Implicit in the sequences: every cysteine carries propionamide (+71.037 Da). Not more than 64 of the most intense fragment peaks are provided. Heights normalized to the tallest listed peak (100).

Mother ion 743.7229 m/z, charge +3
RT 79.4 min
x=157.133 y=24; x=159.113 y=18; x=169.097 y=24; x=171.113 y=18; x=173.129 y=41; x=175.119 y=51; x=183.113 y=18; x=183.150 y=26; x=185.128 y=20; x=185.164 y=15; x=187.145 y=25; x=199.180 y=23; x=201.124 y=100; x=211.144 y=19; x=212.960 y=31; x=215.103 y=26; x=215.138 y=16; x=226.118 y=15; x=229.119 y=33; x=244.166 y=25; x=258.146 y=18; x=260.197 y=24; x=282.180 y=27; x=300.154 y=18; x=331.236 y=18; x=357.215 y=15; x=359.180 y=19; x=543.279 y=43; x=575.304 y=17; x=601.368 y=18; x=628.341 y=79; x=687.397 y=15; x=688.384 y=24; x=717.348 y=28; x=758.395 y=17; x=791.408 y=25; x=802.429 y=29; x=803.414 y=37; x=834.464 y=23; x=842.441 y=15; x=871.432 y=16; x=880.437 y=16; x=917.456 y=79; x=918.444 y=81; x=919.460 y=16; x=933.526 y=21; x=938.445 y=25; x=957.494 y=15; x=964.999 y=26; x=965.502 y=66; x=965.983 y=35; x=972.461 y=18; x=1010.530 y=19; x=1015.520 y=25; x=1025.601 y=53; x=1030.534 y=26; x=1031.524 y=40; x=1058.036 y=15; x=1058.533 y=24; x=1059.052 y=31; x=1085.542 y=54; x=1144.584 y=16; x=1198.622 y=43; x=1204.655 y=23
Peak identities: 201.124 -> b2, 918.444 -> y8, 965.502 -> y17²⁺, 1085.542 -> b10, 543.279 -> b10²⁺, 1198.622 -> b11, 173.129 -> a2, 1031.524 -> y9, 803.414 -> y7, 282.180 -> b3-H2O, 688.384 -> y6, 260.197 -> y2, 1058.533 -> y19²⁺, 300.154 -> GLE internal, 331.236 -> y3, 183.113 -> b2-H2O, 575.304 -> y5, 758.395 -> y13²⁺, 880.437 -> y15²⁺, 871.432 -> y15-H2O²⁺, 357.215 -> b4
Sequence: LSVGLEDKQDLLDDLDQ[+0.9840]ALK
Chance of being right: 95%
Not ruled out: n/a
Modified residues: deamidation on Q17; Calculated monoisotopic mass: 2228.1424 Da; Matched intensity: 40%; Bond coverage: 14 of 19; Observed mass: 2228.147 Da; Order taken from the database: E6-D7, K8-D10, D16-Q17, L19-K20

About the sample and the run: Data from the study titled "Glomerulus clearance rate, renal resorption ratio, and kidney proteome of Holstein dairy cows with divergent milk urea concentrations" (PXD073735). Organism: Bos taurus. The sample: strain: German Holstein; material: kidney cortex and medulla; medium: total mixed ration, 15% crude protein. Digested with trypsin. MS used: Q Exactive HF.